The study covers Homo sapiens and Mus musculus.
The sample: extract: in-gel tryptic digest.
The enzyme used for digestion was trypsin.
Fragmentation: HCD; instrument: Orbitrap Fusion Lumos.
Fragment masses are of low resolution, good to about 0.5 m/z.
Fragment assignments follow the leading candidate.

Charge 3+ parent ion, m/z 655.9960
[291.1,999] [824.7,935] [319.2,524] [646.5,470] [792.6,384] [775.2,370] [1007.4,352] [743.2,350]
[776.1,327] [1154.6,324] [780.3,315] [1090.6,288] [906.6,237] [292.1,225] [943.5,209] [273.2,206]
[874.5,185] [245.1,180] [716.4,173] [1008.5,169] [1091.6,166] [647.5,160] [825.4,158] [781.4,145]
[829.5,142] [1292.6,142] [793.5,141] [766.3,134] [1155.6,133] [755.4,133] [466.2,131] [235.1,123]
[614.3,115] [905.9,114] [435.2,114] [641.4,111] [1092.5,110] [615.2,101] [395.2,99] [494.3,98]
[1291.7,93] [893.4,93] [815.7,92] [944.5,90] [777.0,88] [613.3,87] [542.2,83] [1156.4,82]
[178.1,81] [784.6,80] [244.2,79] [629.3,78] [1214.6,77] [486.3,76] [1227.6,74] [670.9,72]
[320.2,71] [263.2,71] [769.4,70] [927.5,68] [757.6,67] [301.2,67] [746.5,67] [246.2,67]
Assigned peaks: 435.2: y3; 780.3: y6; 893.4: y7; 1007.4: y8; 1154.6: y9; 1291.7: y10; 646.5: y10 2+; 746.5: y12 2+; 775.2: y13 2+; 824.7: y14 2+; 905.9: y15 2+; 319.2: b2; 301.2: b2-H2O; 757.6: b13-H2O 2+; 291.1: a2; 781.4: y6 M+1; 1008.5: y8 M+1; 1155.6: y9 M+1
Peptide call: [Acetyl]-LYVGSLHFNITEDM[Oxidation]LR [strong]
PTMs: acetylation on the N-terminus and oxidation on M14; Formula: C88H136N22O27S; Calculated monoisotopic mass: 1964.9666 Da; Matched intensity: 46%; Backbone bonds with an ion: 10 of 15